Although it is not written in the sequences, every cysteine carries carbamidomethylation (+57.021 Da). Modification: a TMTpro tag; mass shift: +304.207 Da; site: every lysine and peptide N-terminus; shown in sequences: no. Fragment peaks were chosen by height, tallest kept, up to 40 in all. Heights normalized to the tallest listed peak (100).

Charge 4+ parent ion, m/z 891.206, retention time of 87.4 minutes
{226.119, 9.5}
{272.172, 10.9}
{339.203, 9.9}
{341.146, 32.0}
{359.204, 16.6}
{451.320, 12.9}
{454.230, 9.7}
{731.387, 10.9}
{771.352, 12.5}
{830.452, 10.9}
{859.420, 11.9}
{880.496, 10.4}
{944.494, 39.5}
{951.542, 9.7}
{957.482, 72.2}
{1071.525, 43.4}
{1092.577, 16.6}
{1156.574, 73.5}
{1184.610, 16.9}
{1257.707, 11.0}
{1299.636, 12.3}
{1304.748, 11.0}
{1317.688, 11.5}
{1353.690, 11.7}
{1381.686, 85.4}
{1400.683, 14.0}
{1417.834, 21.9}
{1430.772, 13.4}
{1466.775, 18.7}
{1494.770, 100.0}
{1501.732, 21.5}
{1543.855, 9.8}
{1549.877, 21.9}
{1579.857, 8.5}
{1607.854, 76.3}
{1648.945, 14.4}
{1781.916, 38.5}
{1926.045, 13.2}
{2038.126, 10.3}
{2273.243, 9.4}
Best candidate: M[Oxidation]QHLNPDPQLIPDQITTDINPECLVSPR - 0.99
Chemical formula: C147[13C]7H250N40[15N]2O50S2; Share of listed intensity explained: 79%; Bonds covered: 15 of 27; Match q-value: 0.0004; Protein match: FERM domain containing kindlin 2 (Fermt2, A0A8I6G699); Observed mass: 3560.795 Da
Assignments:
b10 1494.77
b9 1381.69
b11 1607.85
b7 1156.57
y8 957.48
y9 1071.53
b5 944.49
internal DPQ 341.15
y13 1501.73
a10 1466.78
y10 1184.61
y3 359.20
b7-CH4SO 1092.58
y12 1400.68
b10-CH4SO 1430.77
y11 1299.64
a9 1353.69
b9-CH4SO 1317.69
b4 830.45
y6 731.39
y2 272.17
b5-CH4SO 880.50
internal PQL 339.20
b11-CH4SO 1543.86
internal DPQL 454.23
internal PQ 226.12
a11 1579.86

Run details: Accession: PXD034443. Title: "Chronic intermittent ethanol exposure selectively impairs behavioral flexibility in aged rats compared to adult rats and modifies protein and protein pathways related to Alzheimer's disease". Taxonomy: Rattus norvegicus. Sample conditions: material: hippocampus; time: young adult (8 weeks old at start); tmt mix: ethanol gavage and water gavage rats; fraction: 18. Proteins were subjected to digestion with trypsin. The instrument used was Q Exactive HF.